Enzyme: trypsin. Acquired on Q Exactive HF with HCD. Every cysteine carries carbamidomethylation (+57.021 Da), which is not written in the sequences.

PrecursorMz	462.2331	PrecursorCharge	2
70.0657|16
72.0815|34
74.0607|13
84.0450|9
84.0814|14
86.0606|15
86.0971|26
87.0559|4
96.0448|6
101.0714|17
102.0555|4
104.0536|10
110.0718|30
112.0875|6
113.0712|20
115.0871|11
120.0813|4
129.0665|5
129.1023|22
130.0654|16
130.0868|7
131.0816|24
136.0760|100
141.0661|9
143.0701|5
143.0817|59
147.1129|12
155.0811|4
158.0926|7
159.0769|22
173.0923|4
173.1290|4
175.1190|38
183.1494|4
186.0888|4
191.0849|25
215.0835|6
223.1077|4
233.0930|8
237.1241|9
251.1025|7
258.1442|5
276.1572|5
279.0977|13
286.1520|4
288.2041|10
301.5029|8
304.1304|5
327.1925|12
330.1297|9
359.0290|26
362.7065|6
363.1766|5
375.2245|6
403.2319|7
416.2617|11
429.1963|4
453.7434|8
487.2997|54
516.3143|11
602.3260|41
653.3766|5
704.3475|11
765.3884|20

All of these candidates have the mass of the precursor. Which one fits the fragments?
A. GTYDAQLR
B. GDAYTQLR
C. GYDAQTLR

Final answer: A, GTYDAQLR. Matches (b and y ions) = 7 for A, 3 for B and 2 for C.

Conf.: very strong, 99%
Fragment ions: immonium T (74.0607); immonium Q-NH3 (84.0450); immonium L/I (86.0971); immonium Q (101.0714); immonium R-NH3 (112.0875); a2+ (131.0816); immonium Y (136.0760); b2-H2O+ (141.0661); y1-NH3+ (158.0926); b2+ (159.0769); y1+ (175.1190); y2+ (288.2041); b3-H2O+ (304.1304); y3+ (416.2617); y4+ (487.2997); y5+ (602.3260); y6+ (765.3884)